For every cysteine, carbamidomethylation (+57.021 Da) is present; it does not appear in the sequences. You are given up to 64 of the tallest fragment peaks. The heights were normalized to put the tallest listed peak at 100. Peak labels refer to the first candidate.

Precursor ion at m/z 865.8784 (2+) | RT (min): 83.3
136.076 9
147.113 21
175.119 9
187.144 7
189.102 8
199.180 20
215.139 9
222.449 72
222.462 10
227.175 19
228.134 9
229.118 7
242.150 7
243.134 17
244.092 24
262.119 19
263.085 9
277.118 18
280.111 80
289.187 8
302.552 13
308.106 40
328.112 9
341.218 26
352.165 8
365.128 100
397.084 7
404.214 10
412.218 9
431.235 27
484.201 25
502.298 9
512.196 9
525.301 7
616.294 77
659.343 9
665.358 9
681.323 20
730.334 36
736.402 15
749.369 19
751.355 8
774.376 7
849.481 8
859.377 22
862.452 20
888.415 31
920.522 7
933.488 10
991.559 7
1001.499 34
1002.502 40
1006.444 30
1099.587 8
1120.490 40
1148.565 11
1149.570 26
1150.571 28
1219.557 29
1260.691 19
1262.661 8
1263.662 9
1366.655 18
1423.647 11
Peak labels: 147.113 = y1, 280.111 = a2, 289.187 = y3, 308.106 = b2, 328.112 = internal PDD, 352.165 = internal FGF, 365.128 = b3, 404.214 = y4, 484.201 = a4, 512.196 = b4, 616.294 = y6, 730.334 = y7, 859.377 = y8, 1006.444 = y9, 1120.490 = y10, 1219.557 = y11, 1423.647 = y13
Leading candidate: CFGFVNFENPDDAAK
Confidence in the match: 99%
Theoretical neutral mass: 1729.7406 Da; Mass error: +0.9 ppm; Cleavages seen: 11 of 14; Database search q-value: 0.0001; Protein: Polyadenylate-binding protein (KK1_030175, A0A151S031); Protein's organism: Cajanus cajan; Neutral mass: 1729.742 Da

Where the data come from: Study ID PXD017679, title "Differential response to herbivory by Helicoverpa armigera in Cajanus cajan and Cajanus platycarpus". Species: Cajanus cajan. Experimental condition: material: leaf. Digestion protease: trypsin. The instrument in this experiment was Q Exactive HF.